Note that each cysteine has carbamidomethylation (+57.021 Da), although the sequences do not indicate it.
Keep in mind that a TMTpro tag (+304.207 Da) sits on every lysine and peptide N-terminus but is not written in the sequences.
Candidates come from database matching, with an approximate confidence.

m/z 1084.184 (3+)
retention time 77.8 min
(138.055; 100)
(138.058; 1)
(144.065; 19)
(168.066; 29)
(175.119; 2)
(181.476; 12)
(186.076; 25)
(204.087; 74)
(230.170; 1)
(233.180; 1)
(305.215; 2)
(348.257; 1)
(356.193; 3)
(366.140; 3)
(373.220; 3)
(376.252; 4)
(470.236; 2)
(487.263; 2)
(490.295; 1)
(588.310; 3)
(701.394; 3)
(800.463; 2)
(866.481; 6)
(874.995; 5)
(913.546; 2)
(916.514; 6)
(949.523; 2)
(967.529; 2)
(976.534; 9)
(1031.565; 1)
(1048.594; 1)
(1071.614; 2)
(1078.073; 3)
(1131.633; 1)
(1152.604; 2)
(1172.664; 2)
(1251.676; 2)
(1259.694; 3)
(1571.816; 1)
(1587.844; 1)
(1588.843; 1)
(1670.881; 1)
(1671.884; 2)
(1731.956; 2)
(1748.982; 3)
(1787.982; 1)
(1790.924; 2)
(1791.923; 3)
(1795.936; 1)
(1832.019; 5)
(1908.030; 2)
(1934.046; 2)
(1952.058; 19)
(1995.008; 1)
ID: AN[Glycan:HexNAc5Hex3]STGTLVITNPTR (very likely, 90%)
Mods: an N-glycan of composition HexNAc5Hex3 on N2 | Chemical formula: C126[13C]7H225N25[15N]2O65 | Bonds covered: 11 of 13 | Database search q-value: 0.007 | Taxon: Mus musculus | Precursor neutral mass: 3249.530 Da | Order not shown by the fragments: G5-T6, P12-T13
Labelled peaks:
ion	m/z
y1	175.119
y3	373.220
y4	487.263
y5	588.310
y6	701.394
y7	800.463
y8	913.546
y10	1071.614
y11	1172.664
y12	1259.694
b1	376.252
b2	490.295
b7	949.523
b8	1048.594
y3-NH3	356.193
y4-NH3	470.236
b8-NH3	1031.565
a1	348.257
ox HexNAc fragment	138.055
ox HexNAc fragment	144.065
ox HexNAc-2H2O	168.066
ox HexNAc-H2O	186.076
ox HexNAc	204.087
ox HexHexNAc	366.140
Y0++	874.995
Y1++	976.534
Y2++	1078.073
Y0	1748.982
Y1	1952.058
cleaved tag	305.215

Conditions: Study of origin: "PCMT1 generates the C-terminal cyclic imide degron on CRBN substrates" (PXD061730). Species in the dataset: Homo sapiens and Mus musculus. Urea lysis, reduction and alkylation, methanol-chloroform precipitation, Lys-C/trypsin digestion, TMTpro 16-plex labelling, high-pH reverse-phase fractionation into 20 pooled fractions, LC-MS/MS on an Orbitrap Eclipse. Sample conditions: run type: fraction series; material: hippocampus; tmt channels: wild type and Crbn knockout mice (4 each); fraction: 7. Cleavage enzyme: trypsin. Spectra from Orbitrap Eclipse, fragmentation method HCD.